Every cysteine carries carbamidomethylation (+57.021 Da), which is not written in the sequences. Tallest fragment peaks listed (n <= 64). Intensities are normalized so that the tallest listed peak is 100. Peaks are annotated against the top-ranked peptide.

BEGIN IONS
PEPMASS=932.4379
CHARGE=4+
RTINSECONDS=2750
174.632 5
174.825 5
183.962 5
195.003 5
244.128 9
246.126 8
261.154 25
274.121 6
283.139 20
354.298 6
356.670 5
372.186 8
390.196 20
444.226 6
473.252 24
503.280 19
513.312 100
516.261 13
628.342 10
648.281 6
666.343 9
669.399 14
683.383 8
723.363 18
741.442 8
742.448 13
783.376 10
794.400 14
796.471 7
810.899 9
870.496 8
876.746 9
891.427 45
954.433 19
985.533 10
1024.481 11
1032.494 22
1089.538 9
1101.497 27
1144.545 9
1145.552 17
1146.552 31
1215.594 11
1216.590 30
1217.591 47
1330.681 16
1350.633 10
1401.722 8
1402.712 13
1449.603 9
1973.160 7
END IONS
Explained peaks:
- 261.154: y3 +GGK
- 390.196: y4 +E
- 503.280: y5 +L
- 666.343: y6 +Y
- 723.363: y7 +G
- 794.400: y8 +A
- 954.433: y9 +C
- 1101.497: y10 +F
- 1449.603: y13 +SNM(ox)
- 274.121: b2 +CL
- 473.252: b4 +KA
- 683.383: b6 +PI
- 796.471: b7 +L
- 891.427: b16++
- 1032.494: b19++ +PGQ
- 244.128: y3-NH3
- 372.186: y4-H2O
- 246.126: a2
- 283.139: internal PGQ
Potential peptides:
* CLKAPILSDSSCKSAYPGQITSNM(ox)FCAGYLEGGK (0.90)
PTMs: oxidation on M24
Error: +0.7 ppm
Bonds covered: 15 of 33
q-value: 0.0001
Organism: Bos taurus
Neutral mass: 3725.722 Da
Stretches of unproven order: C1-L2, K3-A4, P5-I6, S8-Y16, P17-Q19, I20-T21, S22-M24, G32-K34

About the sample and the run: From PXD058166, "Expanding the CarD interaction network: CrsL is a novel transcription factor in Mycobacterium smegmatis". Species sampled: Mycolicibacterium smegmatis. Anti-FLAG M2 resin immunoprecipitation from lysates, elution with 3x FLAG peptide, tryptic digestion; nanoLC on Acclaim PepMap100 50 cm column coupled to Orbitrap Fusion Lumos, label-free. Conditions of this sample: material: cells; genotype: ApeB-FLAG; treatment: anhydrotetracycline induction; dose: 10 ng/mL anhydrotetracycline; time: stationary phase (24 h); medium: Middlebrook 7H9 with 0.2% glycerol and 0.05% Tween 80; extract: anti-FLAG immunoprecipitation eluate. Digestion of the proteins employed trypsin. The instrument in this experiment was Orbitrap Fusion Lumos; ions were fragmented by HCD.